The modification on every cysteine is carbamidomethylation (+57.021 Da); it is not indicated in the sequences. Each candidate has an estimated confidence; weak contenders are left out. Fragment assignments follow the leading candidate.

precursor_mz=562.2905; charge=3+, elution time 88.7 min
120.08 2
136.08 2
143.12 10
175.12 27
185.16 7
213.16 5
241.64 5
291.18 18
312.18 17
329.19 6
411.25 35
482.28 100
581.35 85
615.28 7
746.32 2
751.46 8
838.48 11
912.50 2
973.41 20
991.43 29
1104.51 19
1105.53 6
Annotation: {"immonium Y": 136.08, "y1": 175.12, "internal IV-CO": 185.16, "internal IV": 213.16, "y4^2": 241.64, "y5^2": 291.18, "y2": 312.18, "y3": 411.25, "y4": 482.28, "y5": 581.35, "b5": 615.28, "b6": 746.32, "y7": 751.46, "y8": 838.48, "b9-H2O": 973.41, "b9": 991.43, "b10": 1104.51}
Top hit: VTYHNMTSGIVAVHR
Chance of being right: 99%
Modified residues: none
Elemental formula: C73H117N23O21S
Calculated mass: 1683.8515 Da
Precursor error: -1.1 ppm
Bond coverage: 10 of 14
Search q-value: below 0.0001
Protein match: Ubiquinone/menaquinone biosynthesis C-methyltransferase UbiE (ubiE, Q88D17)
Residues: 238-252
Stretches of unproven order: V1-N5

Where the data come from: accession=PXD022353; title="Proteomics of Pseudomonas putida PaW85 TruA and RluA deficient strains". The specimen is from Pseudomonas putida KT2440. Sample conditions: strain: PaW85 (KT2440 isogenic); material: whole cells; genotype: wild type; medium: M9 glucose + casamino acids; time: mid-log phase. The digest was prepared with trypsin. Data acquired on LTQ Orbitrap XL.